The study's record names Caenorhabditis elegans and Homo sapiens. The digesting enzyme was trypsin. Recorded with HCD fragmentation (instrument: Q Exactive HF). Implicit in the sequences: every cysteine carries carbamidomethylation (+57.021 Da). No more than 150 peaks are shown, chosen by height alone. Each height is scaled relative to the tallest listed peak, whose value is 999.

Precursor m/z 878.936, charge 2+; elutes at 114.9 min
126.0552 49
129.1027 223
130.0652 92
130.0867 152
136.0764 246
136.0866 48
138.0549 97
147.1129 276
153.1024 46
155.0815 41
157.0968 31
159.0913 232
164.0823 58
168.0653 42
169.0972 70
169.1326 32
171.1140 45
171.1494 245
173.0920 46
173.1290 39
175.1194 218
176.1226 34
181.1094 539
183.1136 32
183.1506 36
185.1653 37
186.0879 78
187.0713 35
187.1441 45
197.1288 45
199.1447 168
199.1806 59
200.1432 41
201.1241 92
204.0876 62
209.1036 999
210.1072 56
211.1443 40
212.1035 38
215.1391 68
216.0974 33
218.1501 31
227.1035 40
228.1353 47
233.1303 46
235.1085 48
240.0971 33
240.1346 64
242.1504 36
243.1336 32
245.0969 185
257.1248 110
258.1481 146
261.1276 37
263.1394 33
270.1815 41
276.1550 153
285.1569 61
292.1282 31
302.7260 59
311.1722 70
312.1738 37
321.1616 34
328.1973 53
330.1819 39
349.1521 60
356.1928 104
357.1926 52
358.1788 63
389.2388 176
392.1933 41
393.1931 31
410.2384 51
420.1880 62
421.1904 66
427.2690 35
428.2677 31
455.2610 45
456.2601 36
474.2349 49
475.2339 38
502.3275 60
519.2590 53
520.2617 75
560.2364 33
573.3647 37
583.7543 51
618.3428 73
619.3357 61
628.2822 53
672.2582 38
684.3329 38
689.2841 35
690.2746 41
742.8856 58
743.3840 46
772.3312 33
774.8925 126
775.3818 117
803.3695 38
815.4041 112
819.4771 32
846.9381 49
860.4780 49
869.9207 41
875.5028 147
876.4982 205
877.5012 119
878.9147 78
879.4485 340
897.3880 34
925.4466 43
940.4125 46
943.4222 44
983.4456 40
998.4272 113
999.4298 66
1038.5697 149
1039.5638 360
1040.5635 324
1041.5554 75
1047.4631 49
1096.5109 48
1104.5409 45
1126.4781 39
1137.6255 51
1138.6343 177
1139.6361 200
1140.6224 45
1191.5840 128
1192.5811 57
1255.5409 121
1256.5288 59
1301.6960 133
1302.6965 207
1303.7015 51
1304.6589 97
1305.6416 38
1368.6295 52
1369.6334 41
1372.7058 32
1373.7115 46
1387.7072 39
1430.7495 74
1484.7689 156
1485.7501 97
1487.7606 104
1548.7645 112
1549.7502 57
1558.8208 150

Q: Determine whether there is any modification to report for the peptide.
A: Yes, specifically oxidation on M4.

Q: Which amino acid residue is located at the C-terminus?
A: It is lysine (K).

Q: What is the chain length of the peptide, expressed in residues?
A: Length: 15 residues.

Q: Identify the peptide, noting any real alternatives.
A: HAPM(ox)ISDETWAIIEK
Match confidence: 99%
Also possible: n/a

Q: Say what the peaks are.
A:
129.1027: y(1)-H2O
130.0867: y(1)-NH3
147.1129: y(1)
159.0913: immonium W
181.1094: a(2)
209.1036: b(2)
210.1072: b(2) 13C
258.1481: y(2)-H2O
276.1550: y(2)
358.1788: internal PM(ox)I
389.2388: y(3)
502.3275: y(4)
560.2364: internal PM(ox)ISD
573.3647: y(5)
583.7543: b(10)-H2O^2
628.2822: b(11)^2
689.2841: internal PM(ox)ISDE
742.8856: y(13)-CH4SO^2
743.3840: y(13)-CH4SO^2 13C
774.8925: y(13)^2
846.9381: prec-CH4SO^2
860.4780: y(7)
869.9207: prec-H2O^2
897.3880: b(8)
998.4272: b(9)
999.4298: b(9) 13C
1104.5409: y(9)
1191.5840: y(10)
1192.5811: y(10) 13C
1255.5409: b(11)
1304.6589: y(11)
1368.6295: b(12)
1369.6334: b(12) 13C
1387.7072: y(12)-CH4SO
1484.7689: y(13)-CH4SO
1548.7645: y(13)

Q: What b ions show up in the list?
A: b2, b8, b9, b11 and b12.